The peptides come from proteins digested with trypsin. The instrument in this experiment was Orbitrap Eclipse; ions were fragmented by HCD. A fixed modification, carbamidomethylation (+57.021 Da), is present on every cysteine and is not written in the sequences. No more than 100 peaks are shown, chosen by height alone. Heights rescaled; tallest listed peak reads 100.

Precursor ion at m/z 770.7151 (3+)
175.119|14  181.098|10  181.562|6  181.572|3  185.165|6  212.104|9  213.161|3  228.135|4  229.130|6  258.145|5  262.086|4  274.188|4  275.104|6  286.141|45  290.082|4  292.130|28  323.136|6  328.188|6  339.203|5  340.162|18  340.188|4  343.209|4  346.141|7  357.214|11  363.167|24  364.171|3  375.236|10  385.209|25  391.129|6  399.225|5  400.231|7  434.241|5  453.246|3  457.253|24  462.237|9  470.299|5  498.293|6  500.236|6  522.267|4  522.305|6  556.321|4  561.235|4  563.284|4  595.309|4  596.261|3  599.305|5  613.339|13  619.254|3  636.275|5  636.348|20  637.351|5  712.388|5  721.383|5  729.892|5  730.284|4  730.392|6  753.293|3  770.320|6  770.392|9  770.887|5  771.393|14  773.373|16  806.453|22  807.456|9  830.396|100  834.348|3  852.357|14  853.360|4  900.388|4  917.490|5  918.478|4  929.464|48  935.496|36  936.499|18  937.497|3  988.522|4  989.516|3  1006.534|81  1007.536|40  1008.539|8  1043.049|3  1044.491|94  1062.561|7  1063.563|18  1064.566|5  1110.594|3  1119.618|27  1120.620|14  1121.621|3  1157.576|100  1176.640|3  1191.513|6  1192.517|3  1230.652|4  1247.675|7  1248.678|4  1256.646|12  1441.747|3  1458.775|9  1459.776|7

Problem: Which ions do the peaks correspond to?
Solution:
175.119: y1 +R
274.188: y2 +V
375.236: y3 +T
522.305: y4 +F
636.348: y5 +N
806.453: y6 +K[Acetyl]
935.496: y7 +E
1006.534: y8 +A
1119.618: y9 +L
1247.675: y10 +Q
1458.775: y12 +PN
729.892: y12(2+)
292.130: b2 +YQ
363.167: b3 +A
462.237: b4 +V
563.284: b5 +T
852.357: b7 +CE
1191.513: b10 +PNQ
917.490: y7-H2O
918.478: y7-NH3
988.522: y8-H2O
1230.652: y10-NH3
1441.747: y12-NH3
721.383: y12-NH3(2+)
275.104: b2-NH3
346.141: b3-NH3
834.348: b7-H2O
434.241: a4
340.162: internal PNQ
391.129: internal TCE
453.246: internal PNQL
364.171: b3 13C
637.351: y5 13C
730.392: y12(2+) 13C
807.456: y6 13C
853.360: b7 13C
936.499: y7 13C
937.497: y7 13C2
989.516: y8-H2O 13C
1007.536: y8 13C
1008.539: y8 13C2
1120.620: y9 13C
1121.621: y9 13C2
1192.517: b10 13C
1248.678: y10 13C
1459.776: y12 13C

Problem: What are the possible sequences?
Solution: YQAVTCEPNQLAEK[Acetyl]NFTVR (0.99)
Apparently also in the isolation window: GDLVLDVGCGVGGPAR (2+, m/z 771.39): b3 286.141, y3 343.209, b4 385.209, y4 400.231, y5 457.253, b5 498.293, y6 556.321, y7 613.339, b7 712.388, y8 773.373, y9 830.396, y10 929.464, y11 1044.491, y12 1157.576, y13 1256.646